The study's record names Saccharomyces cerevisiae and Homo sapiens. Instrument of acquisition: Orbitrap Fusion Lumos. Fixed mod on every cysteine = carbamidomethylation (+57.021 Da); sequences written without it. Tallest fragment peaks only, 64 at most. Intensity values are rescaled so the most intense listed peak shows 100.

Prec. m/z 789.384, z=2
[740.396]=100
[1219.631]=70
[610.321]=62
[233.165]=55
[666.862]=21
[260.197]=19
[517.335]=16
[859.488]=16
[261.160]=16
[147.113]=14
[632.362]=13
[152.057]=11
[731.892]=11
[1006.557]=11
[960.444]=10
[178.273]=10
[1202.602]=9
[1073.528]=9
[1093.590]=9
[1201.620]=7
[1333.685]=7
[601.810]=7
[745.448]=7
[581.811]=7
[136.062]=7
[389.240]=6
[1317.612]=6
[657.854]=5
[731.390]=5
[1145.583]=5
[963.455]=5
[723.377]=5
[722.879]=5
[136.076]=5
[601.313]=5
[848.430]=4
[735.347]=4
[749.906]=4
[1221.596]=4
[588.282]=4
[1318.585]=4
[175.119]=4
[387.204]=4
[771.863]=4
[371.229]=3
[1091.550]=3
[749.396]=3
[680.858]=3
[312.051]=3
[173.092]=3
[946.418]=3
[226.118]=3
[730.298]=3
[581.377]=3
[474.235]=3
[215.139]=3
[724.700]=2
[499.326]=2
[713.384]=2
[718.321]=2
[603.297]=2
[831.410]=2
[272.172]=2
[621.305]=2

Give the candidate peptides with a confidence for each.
{"FLGS(ph)SFNIDKELK": 0.95}

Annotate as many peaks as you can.
y1	147.113
a2	233.165
y2	260.197
b2	261.160
y3-H2O	371.229
b4-H3PO4	387.204
y3	389.240
b5-H3PO4	474.235
y4-H2O	499.326
y4	517.335
y10-H3PO4 2+	581.811
y11-H3PO4 2+	610.321
b6-H3PO4	621.305
y5	632.362
y12-H3PO4 2+	666.862
b7-H3PO4	735.347
precursor-H3PO4 2+	740.396
y6	745.448
b8-H3PO4	848.430
y7	859.488
b9-H3PO4	963.455
y8	1006.557
b10-H3PO4	1091.550
y9	1093.590
y11-H3PO4	1219.631
y11	1317.612
b12-H3PO4	1333.685